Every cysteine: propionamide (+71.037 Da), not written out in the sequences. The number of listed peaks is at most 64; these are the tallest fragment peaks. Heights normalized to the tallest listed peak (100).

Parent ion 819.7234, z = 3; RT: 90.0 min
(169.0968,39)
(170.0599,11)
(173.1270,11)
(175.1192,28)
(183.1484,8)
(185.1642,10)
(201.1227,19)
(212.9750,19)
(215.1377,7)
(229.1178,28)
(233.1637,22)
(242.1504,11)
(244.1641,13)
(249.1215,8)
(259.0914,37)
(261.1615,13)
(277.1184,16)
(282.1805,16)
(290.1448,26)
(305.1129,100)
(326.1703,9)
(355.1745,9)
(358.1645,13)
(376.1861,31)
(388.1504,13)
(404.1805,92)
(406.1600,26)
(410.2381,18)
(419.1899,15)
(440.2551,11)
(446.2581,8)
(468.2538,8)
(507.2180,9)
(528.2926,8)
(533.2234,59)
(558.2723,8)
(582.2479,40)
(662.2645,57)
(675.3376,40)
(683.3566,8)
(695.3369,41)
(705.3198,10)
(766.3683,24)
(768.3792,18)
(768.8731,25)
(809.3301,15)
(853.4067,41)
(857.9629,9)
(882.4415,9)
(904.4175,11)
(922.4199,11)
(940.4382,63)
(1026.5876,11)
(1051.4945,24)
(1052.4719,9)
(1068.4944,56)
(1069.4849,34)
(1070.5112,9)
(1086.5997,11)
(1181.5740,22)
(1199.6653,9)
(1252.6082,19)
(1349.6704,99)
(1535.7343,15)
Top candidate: (fo)-EFVEEFIWPAIQSSALYEDR
P(correct): 90%
Mods: formylation on the N-terminus
Calculated mass: 2456.1536 Da
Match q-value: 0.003
Assignments:
175.1192,y1+
290.1448,y2+
419.1899,y3+
582.2479,y4+
695.3369,y5+
766.3683,y6+
853.4067,y7+
940.4382,y8+
1068.4944,y9+
1181.5740,y10+
1252.6082,y11+
1349.6704,y12+
675.3376,y12++
1535.7343,y13+
768.3792,y13++
305.1129,b2+
404.1805,b3+
533.2234,b4+
662.2645,b5+
809.3301,b6+
922.4199,b7+
904.4175,b7-H2O+
277.1184,a2+
376.1861,a3+
169.0968,internal-PA
201.1227,internal-VE-CO
229.1178,internal-VE
233.1637,internal-FI-CO
242.1504,internal-IQ
259.0914,internal-EE
261.1615,internal-FI
282.1805,internal-PAI
355.1745,internal-WPA
388.1504,internal-EEF-H2O
406.1600,internal-EEF
410.2381,internal-PAIQ

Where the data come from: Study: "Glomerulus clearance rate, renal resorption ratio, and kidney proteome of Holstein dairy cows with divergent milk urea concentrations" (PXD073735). The sample was prepared from Bos taurus. Recorded for this sample: strain: German Holstein; material: kidney cortex and medulla; medium: total mixed ration, 15% crude protein. Cleavage enzyme: trypsin. Run on Q Exactive HF.